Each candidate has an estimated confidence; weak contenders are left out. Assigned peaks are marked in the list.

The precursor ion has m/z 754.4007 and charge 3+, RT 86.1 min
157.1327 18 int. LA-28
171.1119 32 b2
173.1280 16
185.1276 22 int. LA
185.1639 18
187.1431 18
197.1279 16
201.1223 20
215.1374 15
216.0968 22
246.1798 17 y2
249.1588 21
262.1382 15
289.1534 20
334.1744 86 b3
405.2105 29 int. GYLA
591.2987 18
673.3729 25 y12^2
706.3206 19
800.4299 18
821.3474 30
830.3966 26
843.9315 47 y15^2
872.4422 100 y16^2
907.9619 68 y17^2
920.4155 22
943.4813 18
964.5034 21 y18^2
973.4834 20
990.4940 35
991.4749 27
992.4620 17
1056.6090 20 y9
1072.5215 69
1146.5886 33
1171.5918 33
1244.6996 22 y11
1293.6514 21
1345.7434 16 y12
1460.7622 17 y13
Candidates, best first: {"IGYLAGPQ[Deamidated]DTSTGQERLNLVK": "95%"}
Modifications: deamidation on Q8; Matched intensity: 48%; Backbone bonds with an ion: 10 of 20; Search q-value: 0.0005; Order taken from the database: I1-G2, P7-Q8, S11-T12, G13-L19, V20-K21

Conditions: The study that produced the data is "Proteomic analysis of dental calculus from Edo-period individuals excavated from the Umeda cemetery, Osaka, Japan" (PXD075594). Cleavage enzyme: trypsin. The spectra come from Q Exactive Plus, and fragmentation was by HCD.